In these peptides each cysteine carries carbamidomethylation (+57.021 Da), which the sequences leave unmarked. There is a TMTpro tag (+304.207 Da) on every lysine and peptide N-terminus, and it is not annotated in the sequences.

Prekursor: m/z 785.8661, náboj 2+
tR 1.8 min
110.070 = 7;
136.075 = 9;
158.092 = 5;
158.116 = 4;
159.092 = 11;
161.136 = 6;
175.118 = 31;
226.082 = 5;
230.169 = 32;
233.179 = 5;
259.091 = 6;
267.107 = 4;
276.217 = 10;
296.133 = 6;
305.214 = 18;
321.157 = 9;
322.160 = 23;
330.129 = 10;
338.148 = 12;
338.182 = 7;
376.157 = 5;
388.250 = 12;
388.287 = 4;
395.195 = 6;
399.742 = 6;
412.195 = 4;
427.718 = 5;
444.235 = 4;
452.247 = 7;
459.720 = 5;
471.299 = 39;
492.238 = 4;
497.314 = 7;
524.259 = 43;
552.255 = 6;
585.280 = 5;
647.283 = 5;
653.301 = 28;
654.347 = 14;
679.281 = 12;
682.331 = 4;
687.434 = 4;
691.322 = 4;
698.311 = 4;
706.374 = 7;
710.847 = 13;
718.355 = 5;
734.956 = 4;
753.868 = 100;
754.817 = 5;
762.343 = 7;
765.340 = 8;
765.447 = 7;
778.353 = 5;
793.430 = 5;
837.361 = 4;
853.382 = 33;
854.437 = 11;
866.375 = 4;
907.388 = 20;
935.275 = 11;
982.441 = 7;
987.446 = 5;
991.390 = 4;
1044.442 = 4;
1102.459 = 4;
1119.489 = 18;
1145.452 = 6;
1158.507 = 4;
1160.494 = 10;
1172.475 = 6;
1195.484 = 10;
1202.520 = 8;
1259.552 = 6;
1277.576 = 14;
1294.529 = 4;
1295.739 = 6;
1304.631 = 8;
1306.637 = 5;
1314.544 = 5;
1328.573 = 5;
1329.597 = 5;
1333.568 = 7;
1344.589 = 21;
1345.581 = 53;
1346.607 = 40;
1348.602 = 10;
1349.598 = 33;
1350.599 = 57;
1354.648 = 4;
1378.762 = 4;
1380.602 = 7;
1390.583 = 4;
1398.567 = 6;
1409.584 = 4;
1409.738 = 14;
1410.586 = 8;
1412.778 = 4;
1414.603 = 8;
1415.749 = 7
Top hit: M(+15.99)HEAEEWYR
Chance of being right: 0.99
Modified residues: oxidation on M1
Monoisotopic mass: 1569.7207 Da
Share of listed intensity explained: 34%
Backbone bonds with an ion: 8 of 8
From protein: Glial fibrillary acidic protein (GFAP, P14136)
Precursor neutral mass: 1569.718 Da
Stretches of unproven order: none
Identified fragments:
precursor-CH4SO 2+: 753.868
y3: 524.259
y6: 853.382
y1: 175.118
y4: 653.301
cleaved tag: 305.214
y8: 1119.489
internal HEA: 338.148
b5-CH4SO: 854.437
imm(W): 159.092
internal EAE: 330.129
y2-NH3: 321.157
imm(Y): 136.075
imm(H): 110.070
b1: 452.247
y7: 982.441
y2: 338.182
b4 2+: 395.195
b3: 718.355
y1-NH3: 158.092
b5 2+: 459.720
y8-NH3: 1102.459

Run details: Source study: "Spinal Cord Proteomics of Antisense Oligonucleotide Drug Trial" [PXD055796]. The material is from Homo sapiens. Sample details: run type: fraction series; material: spinal cord tissue; extract: high-pH reversed-phase peptide fraction; fraction: 49. Digest: trypsin. MS2 spectra: HCD, acquired on Orbitrap Astral.